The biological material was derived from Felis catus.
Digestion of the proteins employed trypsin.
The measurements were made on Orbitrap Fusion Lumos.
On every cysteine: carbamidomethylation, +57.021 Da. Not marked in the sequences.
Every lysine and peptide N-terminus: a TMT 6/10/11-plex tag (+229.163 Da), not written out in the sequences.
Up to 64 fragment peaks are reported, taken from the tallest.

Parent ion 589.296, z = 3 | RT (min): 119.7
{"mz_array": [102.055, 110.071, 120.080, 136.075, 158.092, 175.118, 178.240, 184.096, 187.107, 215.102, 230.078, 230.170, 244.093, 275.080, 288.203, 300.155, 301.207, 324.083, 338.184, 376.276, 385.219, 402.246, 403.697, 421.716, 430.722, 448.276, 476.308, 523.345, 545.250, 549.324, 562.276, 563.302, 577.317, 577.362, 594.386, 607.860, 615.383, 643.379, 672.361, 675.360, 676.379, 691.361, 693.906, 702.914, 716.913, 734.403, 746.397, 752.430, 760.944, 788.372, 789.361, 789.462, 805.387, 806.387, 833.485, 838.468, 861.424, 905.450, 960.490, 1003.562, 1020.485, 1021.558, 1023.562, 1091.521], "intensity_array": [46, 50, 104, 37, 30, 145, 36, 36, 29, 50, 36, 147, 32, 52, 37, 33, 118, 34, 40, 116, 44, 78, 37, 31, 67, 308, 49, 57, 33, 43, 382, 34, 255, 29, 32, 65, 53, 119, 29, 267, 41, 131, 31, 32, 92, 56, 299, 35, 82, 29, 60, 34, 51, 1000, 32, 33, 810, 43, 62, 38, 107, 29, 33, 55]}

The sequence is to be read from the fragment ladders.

The neutral mass is 1764.866 Da for the 3+ precursor at m/z 589.296.

y fragments, read from the C-terminus, starting with one water and one proton (19.018):
y1 175.118: +156.100 = R
y2 288.203: +113.085 = L/I
y3 402.246: +114.043 = N
y4 562.276: +160.030 = C(+57.02)
y5 675.360: +113.084 = L/I
y6 746.397: +71.037 = A
y7 861.424: +115.027 = D
y8 960.490: +99.066 = V
From the final y ion to the full peptide (MH+): 805.38 = a gap of unknown composition

b series | from N-terminus | start H+ (1.007):
b1 301.207: +300.200 = A with the terminal +229.16
b2 448.276: +147.069 = F
b3 577.317: +129.041 = perhaps E
b4 691.361: +114.044 = N
b5 806.387: +115.026 = D
b6 905.450: +99.063 = V
b7 1020.485: +115.035 = D
b8 1091.521: +71.036 = A

Result: AF<129.041>NDVDALCNLR, incomplete where a mass is shown. I and L are not distinguished.

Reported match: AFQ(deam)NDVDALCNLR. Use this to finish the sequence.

129.041 = Q(deam) (calculated 129.043)
The whole peptide comes to 1764.867 Da, against 1764.866 measured.

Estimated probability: 95%
Peaks accounted for: 120.08 -> imm(F), 158.09 -> y1-NH3, 175.12 -> y1, 187.11 -> int(DV-CO), 215.10 -> int(DV), 230.08 -> int(ND), 230.17 -> tag ion, 244.09 -> int(Q(deam)N), 275.08 -> int(CN), 288.20 -> y2, 300.16 -> int(DAL), 301.21 -> b1, 338.18 -> y5++, 385.22 -> y3-NH3, 402.25 -> y3, 448.28 -> b2, 545.25 -> y4-NH3, 549.32 -> a3, 562.28 -> y4, 577.32 -> b3, 675.36 -> y5, 691.36 -> b4, 746.40 -> y6, 788.37 -> b5-H2O, 789.36 -> b5-NH3, 806.39 -> b5, 861.42 -> y7, 905.45 -> b6, 960.49 -> y8, 1020.49 -> b7, 1091.52 -> b8